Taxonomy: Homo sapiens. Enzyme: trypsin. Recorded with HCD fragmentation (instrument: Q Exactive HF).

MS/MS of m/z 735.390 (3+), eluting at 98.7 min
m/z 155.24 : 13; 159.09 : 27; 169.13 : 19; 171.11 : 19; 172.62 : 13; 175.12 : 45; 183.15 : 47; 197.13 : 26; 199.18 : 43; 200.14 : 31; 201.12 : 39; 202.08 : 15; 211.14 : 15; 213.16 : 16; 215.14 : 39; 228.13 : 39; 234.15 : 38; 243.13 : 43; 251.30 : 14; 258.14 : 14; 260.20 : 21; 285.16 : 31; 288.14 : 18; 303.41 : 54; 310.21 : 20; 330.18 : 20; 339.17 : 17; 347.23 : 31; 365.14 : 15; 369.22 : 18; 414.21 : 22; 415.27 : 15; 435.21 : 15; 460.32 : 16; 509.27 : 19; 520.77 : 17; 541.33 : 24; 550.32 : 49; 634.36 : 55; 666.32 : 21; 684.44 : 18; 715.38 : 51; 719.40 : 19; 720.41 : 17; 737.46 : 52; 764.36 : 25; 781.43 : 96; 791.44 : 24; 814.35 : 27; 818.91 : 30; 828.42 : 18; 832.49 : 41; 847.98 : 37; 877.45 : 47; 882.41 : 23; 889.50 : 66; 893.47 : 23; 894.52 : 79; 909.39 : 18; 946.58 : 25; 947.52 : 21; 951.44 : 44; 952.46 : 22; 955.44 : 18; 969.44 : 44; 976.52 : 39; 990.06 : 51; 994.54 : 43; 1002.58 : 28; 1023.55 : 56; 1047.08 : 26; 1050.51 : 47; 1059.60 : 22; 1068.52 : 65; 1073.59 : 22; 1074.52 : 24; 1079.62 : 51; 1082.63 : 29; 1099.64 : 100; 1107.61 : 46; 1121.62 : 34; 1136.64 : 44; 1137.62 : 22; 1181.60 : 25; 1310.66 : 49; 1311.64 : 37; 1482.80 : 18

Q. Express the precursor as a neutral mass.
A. 2203.148 Da, which is the difference m/z − 1.00728 multiplied by 3.

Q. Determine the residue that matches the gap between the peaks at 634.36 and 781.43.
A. Observed 147.07, residue mass 147.07, matched to phenylalanine (F).

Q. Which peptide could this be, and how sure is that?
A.
* ILAC(+71.04)HGTDSVLELFC(+71.04)ILSK [secure]

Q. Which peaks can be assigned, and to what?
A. 199.18 (a2), 234.15 (y2), 347.23 (y3), 435.21 (LFC(+71.04) internal), 460.32 (y4), 634.36 (y5), 719.40 (y12(2+)), 781.43 (y6), 882.41 (b8), 894.52 (y7), 951.44 (b9-H2O), 969.44 (b9), 1023.55 (y8), 1050.51 (b10-H2O), 1068.52 (b10), 1136.64 (y9), 1181.60 (b11), 1310.66 (b12)

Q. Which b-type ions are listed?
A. b8, b9, b10, b11 and b12.